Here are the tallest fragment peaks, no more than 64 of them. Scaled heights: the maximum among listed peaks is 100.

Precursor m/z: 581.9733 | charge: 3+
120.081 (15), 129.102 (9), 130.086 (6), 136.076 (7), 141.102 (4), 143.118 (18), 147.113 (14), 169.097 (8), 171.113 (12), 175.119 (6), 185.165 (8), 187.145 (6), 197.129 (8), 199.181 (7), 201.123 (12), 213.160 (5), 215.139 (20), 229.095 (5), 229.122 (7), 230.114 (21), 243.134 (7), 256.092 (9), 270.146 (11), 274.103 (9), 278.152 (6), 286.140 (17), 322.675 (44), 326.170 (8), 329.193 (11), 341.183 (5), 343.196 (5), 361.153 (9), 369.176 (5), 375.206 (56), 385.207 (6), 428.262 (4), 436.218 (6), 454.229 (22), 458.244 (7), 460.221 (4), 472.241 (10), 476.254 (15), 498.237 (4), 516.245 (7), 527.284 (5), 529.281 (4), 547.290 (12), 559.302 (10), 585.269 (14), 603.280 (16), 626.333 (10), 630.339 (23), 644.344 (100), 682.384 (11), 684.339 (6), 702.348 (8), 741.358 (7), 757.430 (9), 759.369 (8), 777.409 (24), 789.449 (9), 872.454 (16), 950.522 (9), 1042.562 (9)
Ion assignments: 147.113 y(1)+ +K; 278.152 y(2)+ +M; 375.206 y(3)+ +P; 476.254 y(4)+ +T; 547.290 y(5)+ +A; 644.344 y(6)+ +P; 322.675 y(6)++; 757.430 y(7)+ +L; 1042.562 y(10)+ +GLD; 243.134 b(2)+ +EI; 472.241 b(4)+ +TQ; 603.280 b(5)+ +M; 702.348 b(6)+ +V; 759.369 b(7)+ +G; 872.454 b(8)+ +L; 129.102 y(1)-H2O+; 130.086 y(1)-NH3+; 458.244 y(4)-H2O+; 529.281 y(5)-H2O+; 626.333 y(6)-H2O+; 326.170 b(3)-H2O+; 454.229 b(4)-H2O+; 585.269 b(5)-H2O+; 684.339 b(6)-H2O+; 741.358 b(7)-H2O+; 215.139 a(2)+; 141.102 int PA-CO; 143.118 int GL-CO; 169.097 int PA; 171.113 int GL; 230.114 int TQ; 270.146 int PAT; 286.140 int GLD; 343.196 int ITQ; 361.153 int TQM; 385.207 int VGLD; 460.221 int TQMV; 498.237 int PATPM
First choice: EITQMVGLDLPATPMK
Confidence: confident, 99%
Mods: none
Calculated mass: 1742.8947 Da
Precursor error: +1.9 ppm
Intensity explained: 71%
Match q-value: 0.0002
Organism: Psylliodes chrysocephalus
Precursor neutral mass: 1742.898 Da

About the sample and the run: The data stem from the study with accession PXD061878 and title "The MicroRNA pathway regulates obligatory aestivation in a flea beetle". The sample comes from Psylliodes chrysocephalus. Recorded for this sample: material: whole body, adult females (pool of 4). Proteolytic enzyme: trypsin. Precursors were fragmented using HCD; instrument: Q Exactive.